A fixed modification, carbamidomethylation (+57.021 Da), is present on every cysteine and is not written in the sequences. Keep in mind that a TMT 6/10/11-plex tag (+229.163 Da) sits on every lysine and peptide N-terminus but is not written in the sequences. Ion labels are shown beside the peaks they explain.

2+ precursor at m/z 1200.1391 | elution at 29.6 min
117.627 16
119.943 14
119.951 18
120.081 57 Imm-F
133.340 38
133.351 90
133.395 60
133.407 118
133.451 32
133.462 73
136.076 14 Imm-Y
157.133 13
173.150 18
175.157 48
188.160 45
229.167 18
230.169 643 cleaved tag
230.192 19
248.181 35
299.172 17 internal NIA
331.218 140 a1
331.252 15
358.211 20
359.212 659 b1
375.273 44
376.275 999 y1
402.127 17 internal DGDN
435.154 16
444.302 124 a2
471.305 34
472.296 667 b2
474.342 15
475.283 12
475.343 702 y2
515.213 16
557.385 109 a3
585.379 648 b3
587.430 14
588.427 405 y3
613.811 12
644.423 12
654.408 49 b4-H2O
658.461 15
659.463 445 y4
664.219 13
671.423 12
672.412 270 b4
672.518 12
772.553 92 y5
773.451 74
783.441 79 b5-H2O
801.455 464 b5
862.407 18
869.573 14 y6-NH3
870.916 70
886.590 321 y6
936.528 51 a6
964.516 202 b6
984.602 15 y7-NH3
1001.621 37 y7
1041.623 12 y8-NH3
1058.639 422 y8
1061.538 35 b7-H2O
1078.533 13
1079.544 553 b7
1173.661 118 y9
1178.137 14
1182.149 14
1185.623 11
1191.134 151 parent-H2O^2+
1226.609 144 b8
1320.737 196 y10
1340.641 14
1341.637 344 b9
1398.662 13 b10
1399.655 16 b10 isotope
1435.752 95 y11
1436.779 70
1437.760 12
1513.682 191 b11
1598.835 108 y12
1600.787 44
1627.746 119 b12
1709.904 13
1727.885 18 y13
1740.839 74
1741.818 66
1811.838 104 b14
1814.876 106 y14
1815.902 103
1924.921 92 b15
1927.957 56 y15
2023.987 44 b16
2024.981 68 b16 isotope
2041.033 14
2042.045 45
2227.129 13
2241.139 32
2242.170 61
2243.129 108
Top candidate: ELLSEYDFDGDNIAIVK - 99%
Precursor mass error: -1.5 ppm | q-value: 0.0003 | Neutral mass: 2398.264 Da | Order not fixed by the main ion series: none

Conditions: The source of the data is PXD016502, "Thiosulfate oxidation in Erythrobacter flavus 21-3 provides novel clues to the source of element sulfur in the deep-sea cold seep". organism=Qipengyuania flava. Sample conditions: strain: 21-3; genome: CP032228; material: cells; genotype: wild type; medium: 2216E marine broth in artificial seawater. Peptides were produced with trypsin as the protease. Fragmentation by HCD; spectra measured on Q Exactive Plus.